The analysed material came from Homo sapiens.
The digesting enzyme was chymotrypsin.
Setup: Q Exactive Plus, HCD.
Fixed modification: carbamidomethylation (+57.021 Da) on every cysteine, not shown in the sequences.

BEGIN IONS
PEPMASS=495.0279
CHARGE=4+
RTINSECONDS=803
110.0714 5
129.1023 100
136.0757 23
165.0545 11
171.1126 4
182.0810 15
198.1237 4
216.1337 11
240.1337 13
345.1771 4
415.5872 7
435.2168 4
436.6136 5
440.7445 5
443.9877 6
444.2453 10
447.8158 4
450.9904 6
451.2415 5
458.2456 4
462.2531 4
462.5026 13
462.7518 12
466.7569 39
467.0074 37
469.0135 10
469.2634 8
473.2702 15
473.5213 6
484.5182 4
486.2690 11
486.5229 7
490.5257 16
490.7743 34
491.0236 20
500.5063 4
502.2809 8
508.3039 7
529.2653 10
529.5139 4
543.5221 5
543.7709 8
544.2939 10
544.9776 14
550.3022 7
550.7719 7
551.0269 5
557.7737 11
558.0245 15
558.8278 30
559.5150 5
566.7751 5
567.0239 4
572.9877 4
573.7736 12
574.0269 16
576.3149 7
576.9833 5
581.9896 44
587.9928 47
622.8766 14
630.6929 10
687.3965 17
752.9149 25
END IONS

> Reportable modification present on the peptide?
Nope.

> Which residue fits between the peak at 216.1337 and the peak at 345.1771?
The residue mass of glutamate (E) is 129.0426, which matches the gap of 129.0434.

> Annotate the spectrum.
508.3039 is y8++; 558.8278 is y9++ +T; 622.8766 is y10++ +K; 415.5872 is y10+++; 687.3965 is y11++ +E; 752.9149 is y12++ +M; 502.2809 is y12+++; 544.9776 is y13+++ +K; 587.9928 is y14+++ +E; 630.6929 is y15+++ +K; 216.1337 is b2 +SK; 345.1771 is b3 +E; 473.2702 is b4 +K; 198.1237 is b2-H2O; 490.5257 is prec-H2O++++; 490.7743 is prec-NH3++++; 491.0236 is prec-NH3++++ isotope

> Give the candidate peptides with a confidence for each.
SKEKMEKTKVRTRENL
Reliability: secure

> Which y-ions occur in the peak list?
y8, y9, y10, y11, y12, y13, y14 and y15.